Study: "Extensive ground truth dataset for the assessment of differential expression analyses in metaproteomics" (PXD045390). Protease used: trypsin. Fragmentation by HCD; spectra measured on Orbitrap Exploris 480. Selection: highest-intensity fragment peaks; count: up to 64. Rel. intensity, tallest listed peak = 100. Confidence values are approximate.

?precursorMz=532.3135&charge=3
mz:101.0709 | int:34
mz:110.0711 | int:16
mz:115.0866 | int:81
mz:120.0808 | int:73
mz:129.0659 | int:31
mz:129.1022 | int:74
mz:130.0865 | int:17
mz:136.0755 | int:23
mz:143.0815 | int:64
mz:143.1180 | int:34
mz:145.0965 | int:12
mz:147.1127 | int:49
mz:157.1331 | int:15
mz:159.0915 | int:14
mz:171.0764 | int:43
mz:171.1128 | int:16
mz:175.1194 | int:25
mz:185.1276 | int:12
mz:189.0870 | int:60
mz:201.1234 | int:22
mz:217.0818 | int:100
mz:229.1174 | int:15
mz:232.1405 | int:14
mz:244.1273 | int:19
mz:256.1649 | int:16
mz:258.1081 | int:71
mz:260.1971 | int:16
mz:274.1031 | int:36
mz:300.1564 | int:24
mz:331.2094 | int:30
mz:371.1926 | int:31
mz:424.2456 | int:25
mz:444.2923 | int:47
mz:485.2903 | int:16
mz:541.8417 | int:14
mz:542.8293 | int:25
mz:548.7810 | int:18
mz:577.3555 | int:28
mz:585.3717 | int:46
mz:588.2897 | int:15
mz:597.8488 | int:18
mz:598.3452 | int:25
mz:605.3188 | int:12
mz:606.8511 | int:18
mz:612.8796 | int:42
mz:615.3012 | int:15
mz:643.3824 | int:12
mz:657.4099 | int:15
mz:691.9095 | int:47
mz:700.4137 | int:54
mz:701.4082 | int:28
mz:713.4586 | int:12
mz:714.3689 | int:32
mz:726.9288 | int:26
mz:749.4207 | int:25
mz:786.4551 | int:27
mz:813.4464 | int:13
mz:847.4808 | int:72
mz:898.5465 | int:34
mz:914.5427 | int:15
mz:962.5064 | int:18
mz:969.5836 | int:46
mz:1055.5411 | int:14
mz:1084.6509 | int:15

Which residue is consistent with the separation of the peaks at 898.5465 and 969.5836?
It works out to 71.0371, which fits alanine (A) (residue mass 71.0371).

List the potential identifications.
- AADLAAIAGQKPVITR	almost certain, 99%

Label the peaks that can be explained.
Imm-Q (101.0709); a2 (115.0866); b2 (143.0815); y1 (175.1194); int LAA (256.1649); b3 (258.1081); int ADL (300.1564); b4 (371.1926); y9(2+) (485.2903); y10(2+) (541.8417); y11(2+) (577.3555); y5 (585.3717); y12(2+) (612.8796); y14(2+) (726.9288); y8 (898.5465); y9 (969.5836)

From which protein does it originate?
Large ribosomal subunit protein uL5 (rplE, Q1MIC9, Rhizobium johnstonii), residues 60 to 75; number of other genes with the same peptide: 1.